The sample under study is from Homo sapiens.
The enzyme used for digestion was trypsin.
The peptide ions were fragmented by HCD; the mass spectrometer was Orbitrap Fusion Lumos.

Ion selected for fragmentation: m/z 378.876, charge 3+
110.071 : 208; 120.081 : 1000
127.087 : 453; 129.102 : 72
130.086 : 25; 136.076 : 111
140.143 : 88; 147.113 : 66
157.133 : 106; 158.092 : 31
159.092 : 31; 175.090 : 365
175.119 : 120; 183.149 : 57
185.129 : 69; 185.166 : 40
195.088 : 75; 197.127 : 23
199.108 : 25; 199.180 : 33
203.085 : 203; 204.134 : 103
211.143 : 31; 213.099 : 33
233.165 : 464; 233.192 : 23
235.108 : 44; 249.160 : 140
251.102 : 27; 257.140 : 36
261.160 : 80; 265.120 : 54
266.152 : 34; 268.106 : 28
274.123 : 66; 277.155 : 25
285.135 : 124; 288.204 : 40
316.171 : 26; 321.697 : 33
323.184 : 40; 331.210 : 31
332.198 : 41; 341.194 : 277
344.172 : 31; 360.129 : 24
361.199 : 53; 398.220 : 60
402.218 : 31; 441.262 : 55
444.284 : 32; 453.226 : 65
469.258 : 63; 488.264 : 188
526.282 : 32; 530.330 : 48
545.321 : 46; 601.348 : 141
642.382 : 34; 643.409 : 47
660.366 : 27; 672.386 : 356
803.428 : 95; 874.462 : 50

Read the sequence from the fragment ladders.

The precursor appears at m/z 378.876 with charge 3+; its neutral mass is 1133.606 Da.

y-ion ladder, read starting at the C-terminus, from H2O plus a proton (19.018):
y1 147.113: +128.095 = K
y2 204.134: +57.021 = G
y3 341.194: +137.060 = H
y4 488.264: +147.070 = F
y5 601.348: +113.084 = L/I
y6 672.386: +71.038 = A
y7 803.428: +131.042 = M
y8 874.462: +71.034 = A
MH+ minus the last y ion: 260.15 = a mass that would fit F + L/I

b ladder from the N-terminus, baseline proton = 1.007:
b2 261.160: +260.153 = a mass that would fit F + L/I
b3 332.198: +71.038 = A

Sequence with mass gaps: [260.153]AMALFHGK. I and L are not distinguished.

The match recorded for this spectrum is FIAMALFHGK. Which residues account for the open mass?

FI weighs 260.152, for the gap of 260.153.
Peptide mass: 1133.606 Da (calculated).

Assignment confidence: 99%
Marked peaks: 147.113 is y1+; 204.134 is y2+; 341.194 is y3+; 488.264 is y4+; 601.348 is y5+; 672.386 is y6+; 803.428 is y7+; 402.218 is y7++; 874.462 is y8+; 261.160 is b2+; 332.198 is b3+; 129.102 is y1-H2O+; 130.086 is y1-NH3+; 323.184 is y3-H2O+; 233.165 is a2+; 157.133 is int. IA-CO; 175.090 is int. AM-CO; 185.129 is int. IA; 195.088 is int. HG; 203.085 is int. AM; 257.140 is int. FH-CO; 274.123 is int. AMA; 285.135 is int. FH; 316.171 is int. IAM; 398.220 is int. LFH; 469.258 is int. ALFH; 110.071 is immonium H; 120.081 is immonium F